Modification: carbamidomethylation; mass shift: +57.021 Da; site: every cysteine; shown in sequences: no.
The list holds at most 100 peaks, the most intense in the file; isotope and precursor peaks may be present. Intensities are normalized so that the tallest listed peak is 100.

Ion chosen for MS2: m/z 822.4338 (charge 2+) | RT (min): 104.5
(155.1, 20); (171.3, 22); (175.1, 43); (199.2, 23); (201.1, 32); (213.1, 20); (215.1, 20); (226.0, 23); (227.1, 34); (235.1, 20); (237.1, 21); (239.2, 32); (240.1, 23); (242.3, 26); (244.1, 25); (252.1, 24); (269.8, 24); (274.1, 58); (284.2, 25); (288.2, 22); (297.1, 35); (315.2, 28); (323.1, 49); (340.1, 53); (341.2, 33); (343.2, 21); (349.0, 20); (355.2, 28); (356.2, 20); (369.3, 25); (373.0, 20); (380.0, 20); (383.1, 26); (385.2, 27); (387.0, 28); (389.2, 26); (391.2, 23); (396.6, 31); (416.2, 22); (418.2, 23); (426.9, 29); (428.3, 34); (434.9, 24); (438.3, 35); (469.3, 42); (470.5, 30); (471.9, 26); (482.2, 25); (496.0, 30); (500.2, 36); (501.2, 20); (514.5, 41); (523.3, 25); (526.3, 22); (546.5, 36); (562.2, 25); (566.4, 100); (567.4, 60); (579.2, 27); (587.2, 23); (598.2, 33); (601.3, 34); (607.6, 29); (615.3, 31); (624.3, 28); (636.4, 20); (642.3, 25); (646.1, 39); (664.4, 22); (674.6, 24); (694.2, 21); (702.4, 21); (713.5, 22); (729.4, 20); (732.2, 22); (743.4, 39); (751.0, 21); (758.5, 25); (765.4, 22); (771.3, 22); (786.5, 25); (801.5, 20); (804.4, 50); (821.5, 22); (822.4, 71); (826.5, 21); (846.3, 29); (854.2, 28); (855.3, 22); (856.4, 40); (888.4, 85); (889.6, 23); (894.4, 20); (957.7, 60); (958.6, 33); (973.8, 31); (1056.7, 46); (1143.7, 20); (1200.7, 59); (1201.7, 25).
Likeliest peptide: DAQEGSVTLQILDVR, 0.99
Modifications: none; Monoisotopic mass: 1642.8526 Da; Explained intensity: 20%; Protein match: Erythroid membrane-associated protein (ERMAP, Q96PL5); Residues: 103-117; Measured neutral mass: 1642.853 Da; Order taken from the database: D1-A2
Marked peaks: 175.1: y1 +R | 274.1: y2 +V | 389.2: y3 +D | 615.3: y5 +IL | 743.4: y6 +Q | 856.4: y7 +L | 957.7: y8 +T | 1056.7: y9 +V | 1143.7: y10 +S | 1200.7: y11 +G | 729.4: y13^2+ +QE | 315.2: b3 +DAQ | 297.1: b3-H2O | 771.3: b8-NH3 | 416.2: a4 | 958.6: y8 isotope | 1201.7: y11 isotope

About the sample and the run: Sampled organism(s): Homo sapiens. Sample details: material: red blood cells; treatment: immunoprecipitation with anti-Era plasma. The proteins underwent trypsin digestion. Fragmentation: HCD; instrument: Orbitrap Fusion. Expect fragment mass errors of up to 0.5 m/z.